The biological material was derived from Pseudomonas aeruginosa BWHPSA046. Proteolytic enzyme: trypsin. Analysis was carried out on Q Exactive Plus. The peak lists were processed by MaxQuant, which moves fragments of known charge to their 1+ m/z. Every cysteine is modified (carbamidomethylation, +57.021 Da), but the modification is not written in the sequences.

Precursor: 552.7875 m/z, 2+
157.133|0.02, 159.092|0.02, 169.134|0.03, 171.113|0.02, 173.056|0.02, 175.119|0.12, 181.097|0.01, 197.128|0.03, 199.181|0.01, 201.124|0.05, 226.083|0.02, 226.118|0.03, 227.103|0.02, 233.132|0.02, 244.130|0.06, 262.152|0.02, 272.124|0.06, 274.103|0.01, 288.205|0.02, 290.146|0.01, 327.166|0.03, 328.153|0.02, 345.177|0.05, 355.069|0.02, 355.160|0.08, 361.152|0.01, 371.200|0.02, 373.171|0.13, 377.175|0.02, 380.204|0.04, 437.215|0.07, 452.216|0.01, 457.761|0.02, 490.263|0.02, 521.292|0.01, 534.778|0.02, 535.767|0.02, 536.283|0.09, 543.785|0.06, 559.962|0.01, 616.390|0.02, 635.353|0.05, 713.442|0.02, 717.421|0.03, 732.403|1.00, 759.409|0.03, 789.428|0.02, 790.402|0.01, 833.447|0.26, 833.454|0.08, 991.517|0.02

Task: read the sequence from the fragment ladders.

With a charge of 2+, the precursor at m/z 552.7875 amounts to 1103.560 Da as a neutral molecule.

y ladder, starting at 19.018 for water plus a proton, read from the C-terminus:
y1 175.119: +156.101 = R
y2 290.146: +115.027 = D
y3 437.215: +147.069 = F
y4 536.283: +99.068 = V
y5 635.353: +99.070 = V
y6 732.403: +97.050 = P
y7 833.454: +101.051 = T
MH+ - last y ion: 271.11 = possibly D + R

b series from the N-terminal end, starting value H+ (1.007):
b2 173.056: +172.049 = possibly D + G
b3 272.124: +99.068 = V
b4 373.171: +101.047 = T

From these steps alone: {172.049}VTPVVFDR.

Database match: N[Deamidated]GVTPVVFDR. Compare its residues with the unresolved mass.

- N[Deamidated]G: calculated 172.048, observed 172.049
Its calculated mass is 1103.561 Da, and the precursor gives 1103.560.

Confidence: 98%
Fragment matches: y1 at 175.12, y2 at 290.15, y3 at 437.22, y4 at 536.28, y5 at 635.35, y6 at 732.40, y7 at 833.45, b2 at 173.06, b3 at 272.12, b4 at 373.17, y8-H2O++ at 457.76, b4-H2O at 355.16, b5-H2O at 452.22, a3 at 244.13, a4 at 345.18, prec-H2O++ at 543.79, internal PV-CO at 169.13, internal PV at 197.13, internal VT at 201.12